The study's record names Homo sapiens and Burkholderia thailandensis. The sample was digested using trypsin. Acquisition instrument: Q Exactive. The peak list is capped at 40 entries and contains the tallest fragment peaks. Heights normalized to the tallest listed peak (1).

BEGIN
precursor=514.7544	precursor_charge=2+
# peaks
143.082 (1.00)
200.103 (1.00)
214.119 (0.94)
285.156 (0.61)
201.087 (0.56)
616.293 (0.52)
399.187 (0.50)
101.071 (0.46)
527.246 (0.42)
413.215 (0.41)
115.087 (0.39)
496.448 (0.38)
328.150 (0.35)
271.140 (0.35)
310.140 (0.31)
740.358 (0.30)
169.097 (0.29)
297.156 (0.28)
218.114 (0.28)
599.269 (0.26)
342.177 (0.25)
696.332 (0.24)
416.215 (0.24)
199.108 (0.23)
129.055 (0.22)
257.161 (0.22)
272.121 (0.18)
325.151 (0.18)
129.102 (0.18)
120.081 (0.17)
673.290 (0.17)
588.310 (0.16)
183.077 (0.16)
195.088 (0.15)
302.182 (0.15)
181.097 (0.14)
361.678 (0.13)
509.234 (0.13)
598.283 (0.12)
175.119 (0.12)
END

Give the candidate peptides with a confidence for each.
AAAAQPTEAQA
Confidence: 0.99

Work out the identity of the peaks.
143.082 (b2), 200.103 (y2-H2O), 214.119 (b3), 285.156 (b4), 201.087 (y2-NH3), 616.293 (y6), 399.187 (internal PTEA), 101.071 (immonium Q), 527.246 (internal PTEAQ), 413.215 (b5), 115.087 (a2), 328.150 (internal PTE), 271.140 (y3-H2O), 310.140 (internal PTE-H2O), 740.358 (b8), 297.156 (internal AQP), 218.114 (y2), 599.269 (y6-NH3), 342.177 (internal AAAQ), 199.108 (internal PT), 257.161 (a4), 272.121 (y3-NH3), 181.097 (internal PT-H2O), 598.283 (y6-H2O)